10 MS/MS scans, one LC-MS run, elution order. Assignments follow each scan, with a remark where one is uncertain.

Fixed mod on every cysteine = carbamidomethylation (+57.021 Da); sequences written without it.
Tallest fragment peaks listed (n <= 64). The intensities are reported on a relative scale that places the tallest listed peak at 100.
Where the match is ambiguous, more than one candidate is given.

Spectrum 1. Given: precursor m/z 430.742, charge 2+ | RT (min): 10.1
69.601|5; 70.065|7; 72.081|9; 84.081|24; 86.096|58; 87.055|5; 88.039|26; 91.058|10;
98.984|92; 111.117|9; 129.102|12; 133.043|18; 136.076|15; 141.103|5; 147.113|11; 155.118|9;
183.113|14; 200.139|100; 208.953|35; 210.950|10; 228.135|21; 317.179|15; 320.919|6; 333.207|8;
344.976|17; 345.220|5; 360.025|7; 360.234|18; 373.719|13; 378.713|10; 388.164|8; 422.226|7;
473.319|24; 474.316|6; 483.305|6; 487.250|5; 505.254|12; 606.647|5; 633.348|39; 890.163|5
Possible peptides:
1. NLCLGRK - 75%
Measured neutral mass: 859.469 Da
Ion assignments: 84.081 immonium K-NH3 | 86.096 immonium L/I | 87.055 a1 | 129.102 y1-H2O | 133.043 immonium C(cam) | 147.113 y1 | 200.139 a2 | 228.135 b2 | 317.179 y5(2+) | 360.234 y3 | 373.719 y6(2+) | 388.164 b3 | 422.226 precursor-NH3(2+) | 473.319 y4 | 633.348 y5

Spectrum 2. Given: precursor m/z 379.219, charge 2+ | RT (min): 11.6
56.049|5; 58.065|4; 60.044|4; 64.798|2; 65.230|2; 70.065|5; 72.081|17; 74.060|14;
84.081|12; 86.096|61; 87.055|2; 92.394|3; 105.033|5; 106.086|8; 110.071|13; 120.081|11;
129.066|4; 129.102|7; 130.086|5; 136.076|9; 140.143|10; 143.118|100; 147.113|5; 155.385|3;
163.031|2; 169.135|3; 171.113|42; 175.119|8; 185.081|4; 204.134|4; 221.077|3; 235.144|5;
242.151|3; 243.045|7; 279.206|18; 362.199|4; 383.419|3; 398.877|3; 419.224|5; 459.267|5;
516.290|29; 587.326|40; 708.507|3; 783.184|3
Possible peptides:
1. GLAGGNLR - 55%
Measured neutral mass: 756.423 Da
Ion assignments: 86.096 immonium L/I | 87.055 immonium N | 129.066 internal AG | 143.118 a2 | 171.113 b2 | 175.119 y1 | 242.151 b3 | 459.267 y4 | 516.290 y5 | 587.326 y6

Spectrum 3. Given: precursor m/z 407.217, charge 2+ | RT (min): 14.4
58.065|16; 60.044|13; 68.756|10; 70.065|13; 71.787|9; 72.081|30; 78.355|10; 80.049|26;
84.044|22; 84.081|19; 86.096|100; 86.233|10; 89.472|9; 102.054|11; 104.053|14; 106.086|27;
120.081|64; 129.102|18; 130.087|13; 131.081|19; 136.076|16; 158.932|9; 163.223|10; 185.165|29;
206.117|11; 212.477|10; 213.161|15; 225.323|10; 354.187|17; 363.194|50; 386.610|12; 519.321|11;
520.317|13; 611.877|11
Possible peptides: no peptide assigned
Measured neutral mass: 812.419 Da

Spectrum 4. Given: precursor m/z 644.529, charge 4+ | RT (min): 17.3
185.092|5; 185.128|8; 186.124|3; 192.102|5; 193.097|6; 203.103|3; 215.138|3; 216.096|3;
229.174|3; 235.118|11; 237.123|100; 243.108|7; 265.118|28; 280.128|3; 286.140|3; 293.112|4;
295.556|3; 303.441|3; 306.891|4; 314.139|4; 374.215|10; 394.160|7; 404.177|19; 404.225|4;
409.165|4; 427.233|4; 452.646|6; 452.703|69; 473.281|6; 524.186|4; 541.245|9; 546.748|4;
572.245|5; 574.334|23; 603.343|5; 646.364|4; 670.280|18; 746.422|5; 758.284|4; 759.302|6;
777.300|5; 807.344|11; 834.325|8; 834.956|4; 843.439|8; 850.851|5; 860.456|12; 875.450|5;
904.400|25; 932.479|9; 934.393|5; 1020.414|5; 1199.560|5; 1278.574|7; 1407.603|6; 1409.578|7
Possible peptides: no peptide assigned
Measured neutral mass: 2574.087 Da
Several fragments fit a peptide of similar m/z: AINGALECDGANTATVQAR/3 at m/z 644.65, with 185.128 b2 | 374.215 y3 | 427.233 b5 | 473.281 y4 | 574.334 y5 | 860.456 y8

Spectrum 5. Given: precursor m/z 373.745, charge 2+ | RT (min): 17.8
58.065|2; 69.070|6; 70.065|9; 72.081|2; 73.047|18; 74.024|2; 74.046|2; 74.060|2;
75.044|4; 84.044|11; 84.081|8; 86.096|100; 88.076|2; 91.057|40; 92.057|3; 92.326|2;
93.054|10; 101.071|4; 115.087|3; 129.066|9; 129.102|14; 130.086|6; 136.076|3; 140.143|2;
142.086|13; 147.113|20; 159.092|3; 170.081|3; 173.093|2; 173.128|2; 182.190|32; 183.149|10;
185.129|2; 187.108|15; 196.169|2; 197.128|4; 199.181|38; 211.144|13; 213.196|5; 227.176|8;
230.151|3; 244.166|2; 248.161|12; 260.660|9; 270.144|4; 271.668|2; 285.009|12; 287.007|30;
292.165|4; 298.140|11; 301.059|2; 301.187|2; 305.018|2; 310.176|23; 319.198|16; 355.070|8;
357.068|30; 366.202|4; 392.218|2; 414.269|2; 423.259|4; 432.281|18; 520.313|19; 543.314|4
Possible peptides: none found
Measured neutral mass: 745.475 Da

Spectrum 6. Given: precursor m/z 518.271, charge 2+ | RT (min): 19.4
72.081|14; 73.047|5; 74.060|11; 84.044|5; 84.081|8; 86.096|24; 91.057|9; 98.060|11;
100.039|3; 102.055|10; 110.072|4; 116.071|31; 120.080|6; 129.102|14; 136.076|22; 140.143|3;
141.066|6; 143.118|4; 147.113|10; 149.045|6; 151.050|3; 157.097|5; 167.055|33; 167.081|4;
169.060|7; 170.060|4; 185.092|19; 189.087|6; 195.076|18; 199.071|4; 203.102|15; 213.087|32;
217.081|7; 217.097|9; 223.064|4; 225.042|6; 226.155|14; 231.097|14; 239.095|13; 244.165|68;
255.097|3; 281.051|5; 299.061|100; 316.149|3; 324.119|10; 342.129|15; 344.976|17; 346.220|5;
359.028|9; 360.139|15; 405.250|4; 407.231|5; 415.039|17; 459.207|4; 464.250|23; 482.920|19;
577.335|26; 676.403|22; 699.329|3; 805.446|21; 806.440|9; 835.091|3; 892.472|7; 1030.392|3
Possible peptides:
1. ETDIISVMK - 55%
Measured neutral mass: 1034.527 Da
Ion assignments: 72.081 immonium V | 74.060 immonium T | 84.044 immonium E-H2O | 84.081 immonium K-NH3 | 86.096 immonium L/I | 102.055 a1 | 129.102 y1-H2O | 147.113 y1 | 203.102 a2 | 213.087 b2-H2O | 231.097 b2 | 459.207 b4 | 464.250 y4 | 577.335 y5 | 805.446 y7

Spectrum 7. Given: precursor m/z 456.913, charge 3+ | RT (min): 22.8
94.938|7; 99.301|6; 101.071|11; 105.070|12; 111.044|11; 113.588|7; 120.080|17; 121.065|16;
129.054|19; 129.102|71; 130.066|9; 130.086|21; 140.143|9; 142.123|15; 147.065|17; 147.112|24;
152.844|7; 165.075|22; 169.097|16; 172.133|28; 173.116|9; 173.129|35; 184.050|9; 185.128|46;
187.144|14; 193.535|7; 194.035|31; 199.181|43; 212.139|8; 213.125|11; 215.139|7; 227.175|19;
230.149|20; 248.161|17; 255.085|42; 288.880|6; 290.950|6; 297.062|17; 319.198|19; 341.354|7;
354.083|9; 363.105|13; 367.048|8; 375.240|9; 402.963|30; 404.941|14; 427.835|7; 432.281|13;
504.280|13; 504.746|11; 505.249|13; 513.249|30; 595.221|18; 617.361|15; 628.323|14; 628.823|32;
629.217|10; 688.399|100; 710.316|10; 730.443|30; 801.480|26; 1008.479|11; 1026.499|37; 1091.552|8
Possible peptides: no confident match
Measured neutral mass: 1367.717 Da

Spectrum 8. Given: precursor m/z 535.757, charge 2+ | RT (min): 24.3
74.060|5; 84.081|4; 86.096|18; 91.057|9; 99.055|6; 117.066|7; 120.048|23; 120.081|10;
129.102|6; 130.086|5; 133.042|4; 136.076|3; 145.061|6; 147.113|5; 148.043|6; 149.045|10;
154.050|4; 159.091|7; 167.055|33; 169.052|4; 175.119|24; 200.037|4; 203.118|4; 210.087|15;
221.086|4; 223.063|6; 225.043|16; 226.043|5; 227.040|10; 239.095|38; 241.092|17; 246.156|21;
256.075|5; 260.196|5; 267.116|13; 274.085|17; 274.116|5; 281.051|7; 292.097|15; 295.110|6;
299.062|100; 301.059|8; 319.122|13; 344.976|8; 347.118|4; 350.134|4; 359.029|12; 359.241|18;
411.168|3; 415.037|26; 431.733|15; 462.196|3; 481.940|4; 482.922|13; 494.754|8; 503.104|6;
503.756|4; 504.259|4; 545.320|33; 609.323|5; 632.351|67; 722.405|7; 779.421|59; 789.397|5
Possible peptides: none found
Measured neutral mass: 1069.499 Da

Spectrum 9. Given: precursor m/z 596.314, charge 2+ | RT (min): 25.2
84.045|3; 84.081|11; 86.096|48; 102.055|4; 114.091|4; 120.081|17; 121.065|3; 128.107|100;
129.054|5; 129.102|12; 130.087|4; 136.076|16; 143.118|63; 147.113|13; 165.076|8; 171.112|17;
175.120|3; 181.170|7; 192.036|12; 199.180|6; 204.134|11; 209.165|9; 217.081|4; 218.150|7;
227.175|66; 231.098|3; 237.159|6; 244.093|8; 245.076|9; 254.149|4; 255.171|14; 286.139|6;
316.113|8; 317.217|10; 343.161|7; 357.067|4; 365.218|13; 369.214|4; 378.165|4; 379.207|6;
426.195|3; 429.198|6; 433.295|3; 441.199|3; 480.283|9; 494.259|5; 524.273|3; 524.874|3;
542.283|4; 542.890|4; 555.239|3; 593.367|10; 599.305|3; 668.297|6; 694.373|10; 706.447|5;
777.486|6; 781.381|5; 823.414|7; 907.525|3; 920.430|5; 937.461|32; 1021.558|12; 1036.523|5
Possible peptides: no confident match
Measured neutral mass: 1190.613 Da

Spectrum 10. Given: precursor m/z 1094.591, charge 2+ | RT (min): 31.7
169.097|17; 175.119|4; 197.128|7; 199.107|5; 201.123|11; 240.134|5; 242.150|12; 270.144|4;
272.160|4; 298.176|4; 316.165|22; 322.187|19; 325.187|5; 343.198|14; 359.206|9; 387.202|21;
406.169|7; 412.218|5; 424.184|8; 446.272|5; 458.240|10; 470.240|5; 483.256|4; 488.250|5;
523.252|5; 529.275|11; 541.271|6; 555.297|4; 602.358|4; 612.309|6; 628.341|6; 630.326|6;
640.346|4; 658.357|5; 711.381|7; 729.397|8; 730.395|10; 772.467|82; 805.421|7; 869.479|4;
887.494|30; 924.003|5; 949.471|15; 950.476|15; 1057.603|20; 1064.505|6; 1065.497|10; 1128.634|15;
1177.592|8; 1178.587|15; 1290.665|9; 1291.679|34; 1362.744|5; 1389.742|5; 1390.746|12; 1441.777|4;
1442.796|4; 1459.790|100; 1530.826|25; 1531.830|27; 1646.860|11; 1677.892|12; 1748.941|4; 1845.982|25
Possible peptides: no confident match
Measured neutral mass: 2187.167 Da
Several fragments fit a peptide of similar m/z: ENPTVNAAVILDGSPVTADFR/2 at m/z 1093.55, with 175.119 y1 | 322.187 y2 | 805.421 y7 | 949.471 y9 | 1064.505 y10 | 1177.592 y11 | 1290.665 y12 | 1389.742 y13 | 1845.982 y18

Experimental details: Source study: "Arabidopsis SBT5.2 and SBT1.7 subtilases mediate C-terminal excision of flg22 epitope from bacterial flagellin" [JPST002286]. Recorded for this sample: organism: Arabidopsis thaliana; strain: Columbia; material: native 2D gel piece of submerged culture medium; genotype: wild type; medium: B5 liquid medium with 1% sucrose; extract: in-gel Lys-C/trypsin digest. Protein cleavage by trypsin. Spectra were acquired by HCD fragmentation; the instrument was Q Exactive.